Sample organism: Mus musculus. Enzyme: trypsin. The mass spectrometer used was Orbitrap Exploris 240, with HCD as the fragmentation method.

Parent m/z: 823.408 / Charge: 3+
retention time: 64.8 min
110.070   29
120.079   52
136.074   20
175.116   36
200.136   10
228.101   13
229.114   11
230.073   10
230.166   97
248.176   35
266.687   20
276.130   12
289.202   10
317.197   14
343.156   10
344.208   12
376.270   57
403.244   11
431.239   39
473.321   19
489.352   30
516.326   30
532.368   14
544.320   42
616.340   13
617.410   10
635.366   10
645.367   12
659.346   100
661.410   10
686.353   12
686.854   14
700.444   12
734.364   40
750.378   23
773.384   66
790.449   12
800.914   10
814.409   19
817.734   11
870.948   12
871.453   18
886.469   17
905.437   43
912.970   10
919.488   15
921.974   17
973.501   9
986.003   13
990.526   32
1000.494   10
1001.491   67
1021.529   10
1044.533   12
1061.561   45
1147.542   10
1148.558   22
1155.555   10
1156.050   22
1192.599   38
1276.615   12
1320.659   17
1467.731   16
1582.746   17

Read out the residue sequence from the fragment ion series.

The 3+ precursor ion, m/z 823.408, has neutral mass 2467.202 Da.

y ladder, starting at 19.018 for water plus a proton, read from the C-terminus:
y1 175.116: +156.098 = R
y2 532.368: +357.252 = K(+229.16)
y3 661.410: +129.042 = E
y4 790.449: +129.039 = E
y5 919.488: +129.039 = E
y6 990.526: +71.038 = A
y7 1061.561: +71.035 = A
y8 1192.599: +131.038 = M
y9 1320.659: +128.060 = Q
y10 1467.731: +147.072 = F
y11 1582.746: +115.015 = D
From the last y ion up to MH+: 885.46 = an open gap

b ions: N-terminus first, starting mass one proton (1.007):
b1 317.197: +316.190 = S with the terminal +229.16
b2 431.239: +114.042 = N
b3 544.320: +113.081 = L/I
b4 659.346: +115.026 = a gap consistent with D
b5 773.384: +114.038 = N
b6 886.469: +113.085 = L/I
b7 1001.491: +115.022 = D
b8 1148.558: +147.067 = F
b9 1276.615: +128.057 = Q

From these steps alone: (tmt)-SNL[115.026 Da]NLDFQMAAEEEK(tmt)R. Read L as L or I.

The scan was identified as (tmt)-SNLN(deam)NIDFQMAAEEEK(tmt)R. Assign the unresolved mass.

115.026 Da is N(deam), whose residues add up to 115.027.
Total: 2467.242 Da calculated, 2467.202 Da from the precursor.

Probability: 99%
Fragment matches:
120.079: imm. F
175.116: y1
229.114: int LN(deam)
230.073: int N(deam)N
230.166: cleaved tag
266.687: y2^2
276.130: int FQ
289.202: a1
317.197: b1
343.156: int NLN(deam)
403.244: a2
431.239: b2
516.326: a3
532.368: y2
544.320: b3
616.340: int EEK(tmt)
659.346: b4
661.410: y3
734.364: y10^2
773.384: b5
790.449: y4
817.734: parent-17^3
886.469: b6
905.437: y13^2
919.488: y5
973.501: y6-17
990.526: y6
1001.491: b7
1044.533: y7-17
1061.561: y7
1148.558: b8
1192.599: y8
1276.615: b9
1320.659: y9
1467.731: y10
1582.746: y11